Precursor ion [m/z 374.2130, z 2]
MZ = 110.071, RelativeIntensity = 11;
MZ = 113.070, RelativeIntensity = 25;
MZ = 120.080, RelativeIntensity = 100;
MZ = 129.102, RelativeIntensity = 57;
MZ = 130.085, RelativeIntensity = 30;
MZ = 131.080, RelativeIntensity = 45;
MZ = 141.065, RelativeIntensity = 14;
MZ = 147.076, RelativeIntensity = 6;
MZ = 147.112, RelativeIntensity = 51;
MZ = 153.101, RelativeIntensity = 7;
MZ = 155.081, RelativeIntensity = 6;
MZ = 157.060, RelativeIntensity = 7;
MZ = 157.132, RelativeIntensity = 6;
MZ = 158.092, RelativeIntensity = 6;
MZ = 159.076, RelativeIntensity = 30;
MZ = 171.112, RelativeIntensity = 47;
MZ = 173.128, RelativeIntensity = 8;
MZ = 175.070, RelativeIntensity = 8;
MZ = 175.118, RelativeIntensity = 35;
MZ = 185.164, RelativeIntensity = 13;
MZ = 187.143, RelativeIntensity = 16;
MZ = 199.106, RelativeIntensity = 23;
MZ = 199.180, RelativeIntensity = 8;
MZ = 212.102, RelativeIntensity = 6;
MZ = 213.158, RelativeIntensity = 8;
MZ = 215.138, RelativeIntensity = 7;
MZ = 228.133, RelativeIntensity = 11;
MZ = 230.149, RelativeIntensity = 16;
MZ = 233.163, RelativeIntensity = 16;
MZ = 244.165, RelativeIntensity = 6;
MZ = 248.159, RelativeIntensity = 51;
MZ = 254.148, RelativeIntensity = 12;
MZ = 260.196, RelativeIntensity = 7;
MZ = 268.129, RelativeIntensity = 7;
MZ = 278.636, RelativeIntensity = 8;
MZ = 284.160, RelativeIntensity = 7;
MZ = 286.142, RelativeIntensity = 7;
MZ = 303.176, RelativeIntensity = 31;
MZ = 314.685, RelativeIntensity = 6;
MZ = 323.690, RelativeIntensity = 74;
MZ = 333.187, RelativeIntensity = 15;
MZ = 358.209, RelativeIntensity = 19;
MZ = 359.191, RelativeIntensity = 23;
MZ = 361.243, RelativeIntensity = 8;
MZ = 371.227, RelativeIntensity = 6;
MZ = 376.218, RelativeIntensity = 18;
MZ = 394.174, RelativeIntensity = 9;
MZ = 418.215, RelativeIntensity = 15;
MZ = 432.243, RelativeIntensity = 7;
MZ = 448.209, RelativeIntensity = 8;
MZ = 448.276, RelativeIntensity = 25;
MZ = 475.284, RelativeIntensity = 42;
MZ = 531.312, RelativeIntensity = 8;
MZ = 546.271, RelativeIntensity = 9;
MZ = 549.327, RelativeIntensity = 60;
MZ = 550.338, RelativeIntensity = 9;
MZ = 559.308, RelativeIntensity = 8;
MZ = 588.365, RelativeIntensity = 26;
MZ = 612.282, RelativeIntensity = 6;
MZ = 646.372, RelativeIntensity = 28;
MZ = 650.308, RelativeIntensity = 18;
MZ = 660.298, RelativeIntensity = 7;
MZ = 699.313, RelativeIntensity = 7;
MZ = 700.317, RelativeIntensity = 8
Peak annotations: {"y1 +K": 147.112, "y2 +T": 248.159, "y3 +L": 361.243, "y4 +S": 448.276, "y6 +PT": 646.372, "y6^2+": 323.690, "b2 +TP": 199.106, "y1-H2O": 129.102, "y1-NH3": 130.085, "y2-H2O": 230.149, "y5-H2O": 531.312, "y6-H2O^2+": 314.685, "a2": 171.112}
Ranking: {"TPTSLTK": 0.99}
PTMs: none | Matched intensity: 35% | Protein: Metal-response element-binding transcription factor 2 (MTF2, Q9Y483) | Organism: Homo sapiens | Neutral mass: 746.411 Da

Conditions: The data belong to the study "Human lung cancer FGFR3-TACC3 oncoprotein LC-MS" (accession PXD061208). Origin (species): Homo sapiens. Sample conditions: strain: A549; material: cell lysate immunoprecipitate; extract: anti-FLAG immunoprecipitation. Digested with trypsin. How were the spectra acquired? On Orbitrap Exploris 480, using HCD.